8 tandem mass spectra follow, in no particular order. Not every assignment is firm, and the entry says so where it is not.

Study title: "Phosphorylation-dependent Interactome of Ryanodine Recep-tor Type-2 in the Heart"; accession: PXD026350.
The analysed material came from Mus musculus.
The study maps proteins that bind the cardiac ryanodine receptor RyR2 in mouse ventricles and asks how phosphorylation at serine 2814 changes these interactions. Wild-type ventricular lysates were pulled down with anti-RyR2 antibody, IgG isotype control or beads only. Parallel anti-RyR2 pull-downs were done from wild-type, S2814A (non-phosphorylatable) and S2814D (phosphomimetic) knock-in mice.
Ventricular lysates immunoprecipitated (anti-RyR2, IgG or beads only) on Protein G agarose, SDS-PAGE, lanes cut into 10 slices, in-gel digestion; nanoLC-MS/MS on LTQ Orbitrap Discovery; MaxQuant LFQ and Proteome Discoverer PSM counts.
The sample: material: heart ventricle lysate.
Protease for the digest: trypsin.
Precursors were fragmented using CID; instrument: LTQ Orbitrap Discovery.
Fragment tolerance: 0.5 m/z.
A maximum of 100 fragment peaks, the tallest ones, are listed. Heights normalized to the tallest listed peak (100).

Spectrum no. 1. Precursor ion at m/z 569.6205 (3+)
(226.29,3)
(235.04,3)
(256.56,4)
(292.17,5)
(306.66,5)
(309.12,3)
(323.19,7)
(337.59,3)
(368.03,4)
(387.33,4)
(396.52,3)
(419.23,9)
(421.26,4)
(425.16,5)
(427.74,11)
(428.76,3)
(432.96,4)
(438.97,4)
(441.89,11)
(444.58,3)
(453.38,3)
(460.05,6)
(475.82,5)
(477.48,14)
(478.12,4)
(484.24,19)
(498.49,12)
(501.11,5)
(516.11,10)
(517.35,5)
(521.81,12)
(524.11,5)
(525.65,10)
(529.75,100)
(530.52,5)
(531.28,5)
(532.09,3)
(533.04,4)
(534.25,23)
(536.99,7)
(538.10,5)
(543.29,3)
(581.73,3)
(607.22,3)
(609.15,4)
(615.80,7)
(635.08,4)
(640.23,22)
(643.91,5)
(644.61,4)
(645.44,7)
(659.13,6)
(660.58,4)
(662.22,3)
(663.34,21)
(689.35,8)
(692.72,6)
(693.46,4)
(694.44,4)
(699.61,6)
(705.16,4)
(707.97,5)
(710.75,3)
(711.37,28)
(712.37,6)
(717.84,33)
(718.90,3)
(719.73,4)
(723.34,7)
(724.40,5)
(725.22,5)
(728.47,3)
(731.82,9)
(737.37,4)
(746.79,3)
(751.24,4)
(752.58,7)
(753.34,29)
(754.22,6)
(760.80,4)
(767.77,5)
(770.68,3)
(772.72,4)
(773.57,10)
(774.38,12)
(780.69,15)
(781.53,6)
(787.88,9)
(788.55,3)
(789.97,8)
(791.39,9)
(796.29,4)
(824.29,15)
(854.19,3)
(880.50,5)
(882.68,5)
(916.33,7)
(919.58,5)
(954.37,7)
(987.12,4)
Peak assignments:
- 521.81: y13(3+)
- 534.25: y5
- 640.23: b6
- 663.34: y6
- 717.84: y12(2+)
- 753.34: b7
- 754.22: b7+i
- 774.38: y7-17
- 780.69: b14(2+)
- 791.39: y7
- 954.37: y8
Best match: SGKGFYIYQEGSKN(+0.98)K, probability 0.95
Modifications: deamidation on N14
Calculated mass: 1705.8312 Da
Share of listed intensity explained: 24%

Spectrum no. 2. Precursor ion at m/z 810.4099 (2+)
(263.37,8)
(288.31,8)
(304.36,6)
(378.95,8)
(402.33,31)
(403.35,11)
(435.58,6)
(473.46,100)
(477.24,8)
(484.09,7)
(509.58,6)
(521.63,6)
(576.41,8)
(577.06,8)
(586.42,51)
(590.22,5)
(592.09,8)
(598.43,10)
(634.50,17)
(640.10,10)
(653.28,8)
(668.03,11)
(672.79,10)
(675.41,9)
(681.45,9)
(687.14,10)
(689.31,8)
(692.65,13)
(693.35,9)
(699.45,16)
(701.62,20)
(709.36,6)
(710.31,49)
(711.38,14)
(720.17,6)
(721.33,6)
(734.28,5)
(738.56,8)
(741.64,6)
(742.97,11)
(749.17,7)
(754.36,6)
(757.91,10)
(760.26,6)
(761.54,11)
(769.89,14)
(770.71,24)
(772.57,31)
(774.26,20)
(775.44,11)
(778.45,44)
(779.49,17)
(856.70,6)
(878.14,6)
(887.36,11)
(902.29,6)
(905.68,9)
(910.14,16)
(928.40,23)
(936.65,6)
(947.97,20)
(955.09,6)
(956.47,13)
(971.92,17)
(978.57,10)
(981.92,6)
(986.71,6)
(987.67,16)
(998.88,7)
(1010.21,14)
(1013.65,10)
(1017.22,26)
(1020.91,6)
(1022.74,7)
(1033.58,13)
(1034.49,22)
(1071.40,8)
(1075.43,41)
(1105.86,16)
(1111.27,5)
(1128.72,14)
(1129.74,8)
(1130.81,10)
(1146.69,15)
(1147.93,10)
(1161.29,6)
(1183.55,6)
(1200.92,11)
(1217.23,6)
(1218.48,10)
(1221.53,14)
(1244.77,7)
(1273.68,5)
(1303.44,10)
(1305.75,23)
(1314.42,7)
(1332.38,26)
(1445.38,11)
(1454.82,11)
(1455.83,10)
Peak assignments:
- 288.31: y2
- 402.33: y3 or b4
- 473.46: y4
- 586.42: y5
- 675.41: b6-17
- 681.45: y6-18
- 699.45: y6
- 710.31: y12(2+)
- 928.40: y8
- 1034.49: b9
- 1075.43: y9
- 1218.48: b11 or y10
- 1305.75: y11
Best match: SLNSE(+14.02)M(+15.99)DNILANLR, probability 0.85
Modifications: methylation on E5 and oxidation on M6
Calculated mass: 1618.7985 Da
Share of listed intensity explained: 29%

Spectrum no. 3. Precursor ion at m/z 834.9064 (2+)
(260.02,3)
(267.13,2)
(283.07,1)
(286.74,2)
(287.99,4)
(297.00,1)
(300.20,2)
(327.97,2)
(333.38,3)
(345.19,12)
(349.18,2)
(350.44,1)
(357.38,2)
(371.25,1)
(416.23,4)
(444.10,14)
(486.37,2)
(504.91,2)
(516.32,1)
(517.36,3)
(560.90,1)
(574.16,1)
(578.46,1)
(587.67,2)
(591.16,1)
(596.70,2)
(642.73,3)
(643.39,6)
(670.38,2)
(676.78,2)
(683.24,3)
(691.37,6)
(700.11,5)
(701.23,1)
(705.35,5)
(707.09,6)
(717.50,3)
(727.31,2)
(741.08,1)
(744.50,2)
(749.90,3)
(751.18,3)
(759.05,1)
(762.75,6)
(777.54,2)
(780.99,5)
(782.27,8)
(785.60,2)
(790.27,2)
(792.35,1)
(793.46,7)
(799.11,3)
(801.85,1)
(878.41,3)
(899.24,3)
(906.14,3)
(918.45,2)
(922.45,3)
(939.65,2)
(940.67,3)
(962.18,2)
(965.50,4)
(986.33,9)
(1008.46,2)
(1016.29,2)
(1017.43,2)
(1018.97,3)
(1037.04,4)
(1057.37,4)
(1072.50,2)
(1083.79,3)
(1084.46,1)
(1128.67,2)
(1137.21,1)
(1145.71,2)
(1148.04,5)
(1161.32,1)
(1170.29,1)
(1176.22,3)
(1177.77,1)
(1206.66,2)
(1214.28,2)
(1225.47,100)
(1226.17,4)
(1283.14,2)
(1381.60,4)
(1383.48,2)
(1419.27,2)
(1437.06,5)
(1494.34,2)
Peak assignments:
- 260.02: a2
- 287.99: b2
- 345.19: b3
- 416.23: a4
- 444.10: b4
- 683.24: b7
- 691.37: y13(2+)
- 986.33: y8
- 1057.37: y9
- 1225.47: y11
- 1381.60: y13
Best match: (+57.02)-MVGVPAAFDMM(+15.99)LTGR, probability 0.45 / (+57.02)-MVGVPAAFDM(+15.99)MLTGR, probability 0.45
Same sequence; the site is what is uncertain.

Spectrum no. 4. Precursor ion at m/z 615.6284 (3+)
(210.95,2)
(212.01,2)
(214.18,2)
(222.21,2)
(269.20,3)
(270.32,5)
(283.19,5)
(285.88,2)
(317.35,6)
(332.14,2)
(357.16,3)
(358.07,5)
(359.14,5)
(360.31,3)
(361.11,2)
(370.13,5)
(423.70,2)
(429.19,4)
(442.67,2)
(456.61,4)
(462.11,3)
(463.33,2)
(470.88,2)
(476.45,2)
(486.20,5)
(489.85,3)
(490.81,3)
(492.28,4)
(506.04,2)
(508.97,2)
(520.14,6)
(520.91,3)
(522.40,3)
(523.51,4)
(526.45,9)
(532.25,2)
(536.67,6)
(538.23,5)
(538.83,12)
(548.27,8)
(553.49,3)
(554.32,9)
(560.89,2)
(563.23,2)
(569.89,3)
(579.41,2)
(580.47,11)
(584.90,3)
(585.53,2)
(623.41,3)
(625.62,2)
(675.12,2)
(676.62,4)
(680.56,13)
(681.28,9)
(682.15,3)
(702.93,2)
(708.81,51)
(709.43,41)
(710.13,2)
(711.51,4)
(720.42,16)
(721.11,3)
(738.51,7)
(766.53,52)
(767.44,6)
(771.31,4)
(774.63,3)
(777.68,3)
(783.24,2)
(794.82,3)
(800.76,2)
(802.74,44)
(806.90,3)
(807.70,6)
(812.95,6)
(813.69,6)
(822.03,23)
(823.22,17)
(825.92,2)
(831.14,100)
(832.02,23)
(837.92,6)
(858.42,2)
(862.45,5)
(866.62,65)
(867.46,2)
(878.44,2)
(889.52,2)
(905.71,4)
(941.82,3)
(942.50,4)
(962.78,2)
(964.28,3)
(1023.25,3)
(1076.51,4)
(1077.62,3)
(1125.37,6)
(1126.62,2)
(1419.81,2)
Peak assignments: no ion series assigned
Best match: not identified

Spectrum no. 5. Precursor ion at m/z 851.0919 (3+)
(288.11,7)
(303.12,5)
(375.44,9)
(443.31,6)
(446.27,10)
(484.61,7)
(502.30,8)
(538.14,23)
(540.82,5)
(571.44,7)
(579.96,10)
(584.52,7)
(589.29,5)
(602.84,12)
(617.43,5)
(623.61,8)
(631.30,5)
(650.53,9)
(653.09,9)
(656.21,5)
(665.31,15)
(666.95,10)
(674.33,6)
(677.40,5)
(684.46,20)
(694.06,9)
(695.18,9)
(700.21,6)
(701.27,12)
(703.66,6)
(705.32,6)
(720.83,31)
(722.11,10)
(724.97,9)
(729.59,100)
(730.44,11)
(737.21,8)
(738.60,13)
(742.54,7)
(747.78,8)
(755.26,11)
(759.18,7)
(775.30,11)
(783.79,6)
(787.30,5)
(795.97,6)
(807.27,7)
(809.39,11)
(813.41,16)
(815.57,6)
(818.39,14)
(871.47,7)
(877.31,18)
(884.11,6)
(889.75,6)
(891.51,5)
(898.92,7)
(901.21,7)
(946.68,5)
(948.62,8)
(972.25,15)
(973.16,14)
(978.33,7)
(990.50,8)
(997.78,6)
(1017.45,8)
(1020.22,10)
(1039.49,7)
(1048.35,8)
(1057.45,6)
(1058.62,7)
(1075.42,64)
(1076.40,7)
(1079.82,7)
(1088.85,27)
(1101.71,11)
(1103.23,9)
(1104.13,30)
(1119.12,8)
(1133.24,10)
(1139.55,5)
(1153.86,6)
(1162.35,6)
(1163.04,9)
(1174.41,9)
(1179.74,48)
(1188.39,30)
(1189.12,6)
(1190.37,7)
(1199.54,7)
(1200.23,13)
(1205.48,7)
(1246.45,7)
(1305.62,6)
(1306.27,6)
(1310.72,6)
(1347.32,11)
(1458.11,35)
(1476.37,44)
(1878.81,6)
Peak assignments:
- 288.11: y2
- 446.27: y9(2+) or y4
- 538.14: y11(2+)
- 602.84: y12(2+)
- 623.61: b12(2+)
- 653.09: y13(2+)
- 656.21: a7
- 665.31: b13-18(2+)
- 674.33: b13(2+)
- 701.27: y14-17(2+) or y14-18(2+)
- 729.59: b14-18(2+)
- 737.21: b8-18
- 738.60: b14(2+)
- 755.26: b8
- 898.92: y17(2+)
- 978.33: y10
- 1075.42: y11
- 1076.40: y11+i
- 1079.82: b22-18(2+)
- 1088.85: b22(2+)
- 1119.12: y22(2+)
- 1133.24: b11
- 1163.04: y23(2+)
- 1179.74: b24-18(2+)
- 1246.45: b12
- 1347.32: b13
- 1476.37: b14
Best match: (+57.02)-VASGQALAAFC(+57.02)LTEPSSGSDVASIR, probability 0.60

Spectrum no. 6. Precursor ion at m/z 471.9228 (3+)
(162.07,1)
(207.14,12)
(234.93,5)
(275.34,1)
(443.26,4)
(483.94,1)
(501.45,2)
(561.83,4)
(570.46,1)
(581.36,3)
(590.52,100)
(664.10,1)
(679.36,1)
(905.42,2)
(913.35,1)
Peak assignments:
- 207.14: a2
- 234.93: b2
- 443.26: y12(3+)
- 581.36: y11-18(2+)
- 590.52: y11(2+)
Best match: SFGGVTH(+57.02)GLPEKK, probability 0.70

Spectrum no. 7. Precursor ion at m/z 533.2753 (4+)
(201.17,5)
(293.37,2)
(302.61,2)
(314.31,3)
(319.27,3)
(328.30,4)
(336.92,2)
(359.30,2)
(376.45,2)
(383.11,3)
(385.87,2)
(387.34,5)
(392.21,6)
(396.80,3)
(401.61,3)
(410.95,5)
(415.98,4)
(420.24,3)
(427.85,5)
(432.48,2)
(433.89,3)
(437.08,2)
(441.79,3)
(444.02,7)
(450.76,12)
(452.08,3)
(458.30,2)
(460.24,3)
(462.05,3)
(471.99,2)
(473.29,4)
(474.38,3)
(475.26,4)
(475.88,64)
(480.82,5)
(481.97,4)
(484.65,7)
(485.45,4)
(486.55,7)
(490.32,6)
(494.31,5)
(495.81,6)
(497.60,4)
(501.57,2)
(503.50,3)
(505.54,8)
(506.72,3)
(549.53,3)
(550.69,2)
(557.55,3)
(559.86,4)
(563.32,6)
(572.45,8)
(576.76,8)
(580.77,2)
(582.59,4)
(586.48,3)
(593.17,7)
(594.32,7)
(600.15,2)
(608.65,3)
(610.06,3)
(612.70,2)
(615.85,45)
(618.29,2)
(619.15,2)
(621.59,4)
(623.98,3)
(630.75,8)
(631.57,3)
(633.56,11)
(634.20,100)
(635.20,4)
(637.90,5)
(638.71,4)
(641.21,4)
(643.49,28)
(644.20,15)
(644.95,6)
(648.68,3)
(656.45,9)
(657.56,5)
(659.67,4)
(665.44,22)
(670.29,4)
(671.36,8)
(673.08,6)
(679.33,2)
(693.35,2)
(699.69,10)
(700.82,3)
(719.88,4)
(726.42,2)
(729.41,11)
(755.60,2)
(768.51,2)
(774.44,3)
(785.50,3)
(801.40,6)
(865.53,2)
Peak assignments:
- 359.30: y3
- 450.76: b8(2+)
- 615.85: y11(2+)
- 644.20: b12(2+)
- 656.45: y12-18(2+) or b6-17
- 665.44: y12(2+)
- 729.41: y13(2+)
- 801.40: b7
Best match: RISQTSQVSIDAAH(+57.02)GYSPR, probability 0.55

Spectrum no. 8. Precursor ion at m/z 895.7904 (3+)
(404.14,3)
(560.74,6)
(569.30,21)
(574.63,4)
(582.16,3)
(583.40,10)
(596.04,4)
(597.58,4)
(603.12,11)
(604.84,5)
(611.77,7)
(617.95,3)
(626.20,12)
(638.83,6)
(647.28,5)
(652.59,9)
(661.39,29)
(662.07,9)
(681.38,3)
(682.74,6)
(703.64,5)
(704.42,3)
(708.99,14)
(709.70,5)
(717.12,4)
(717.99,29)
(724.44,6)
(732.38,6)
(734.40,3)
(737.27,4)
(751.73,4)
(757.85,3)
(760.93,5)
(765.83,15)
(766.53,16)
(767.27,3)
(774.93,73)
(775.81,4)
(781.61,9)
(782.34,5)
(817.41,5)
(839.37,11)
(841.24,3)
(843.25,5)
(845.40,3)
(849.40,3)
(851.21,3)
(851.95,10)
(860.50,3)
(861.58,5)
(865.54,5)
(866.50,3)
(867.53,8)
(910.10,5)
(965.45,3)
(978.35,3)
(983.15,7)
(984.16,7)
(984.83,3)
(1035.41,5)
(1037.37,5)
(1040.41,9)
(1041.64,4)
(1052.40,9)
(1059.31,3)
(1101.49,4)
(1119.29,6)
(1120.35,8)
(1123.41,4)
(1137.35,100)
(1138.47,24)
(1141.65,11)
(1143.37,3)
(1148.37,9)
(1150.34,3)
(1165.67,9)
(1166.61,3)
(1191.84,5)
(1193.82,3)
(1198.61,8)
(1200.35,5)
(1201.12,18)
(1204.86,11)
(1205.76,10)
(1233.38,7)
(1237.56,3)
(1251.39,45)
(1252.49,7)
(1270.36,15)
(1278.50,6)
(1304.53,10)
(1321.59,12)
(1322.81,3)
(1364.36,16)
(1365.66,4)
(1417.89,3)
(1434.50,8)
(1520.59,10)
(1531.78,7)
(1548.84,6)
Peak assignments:
- 404.14: y3
- 569.30: y11(2+)
- 583.40: b10(2+)
- 626.20: y12(2+)
- 661.39: b12(2+)
- 682.74: y13(2+)
- 708.99: b13-18(2+)
- 717.99: b13(2+)
- 732.38: y14(2+)
- 737.27: b7
- 760.93: y15(2+)
- 765.83: b14-18(2+)
- 774.93: b14(2+)
- 782.34: y6
- 817.41: y16(2+)
- 839.37: y7
- 851.95: b16(2+)
- 1035.41: b9-17
- 1040.41: y10
- 1052.40: b9
- 1120.35: y11-17
- 1137.35: y11
- 1138.47: y11+i
- 1141.65: b22(2+)
- 1148.37: b10-17
- 1198.61: b23(2+)
- 1201.12: y23(2+)
- 1251.39: y12
- 1252.49: y12+i
- 1304.53: b12-17
- 1321.59: b12
- 1520.59: y15
- 1548.84: b14
Best match: QRPGQGLEWIGVINPGSGGTNYNE(+14.02)K, probability 0.90
Modifications: methylation on E24
Calculated mass: 2684.3307 Da
Share of listed intensity explained: 60%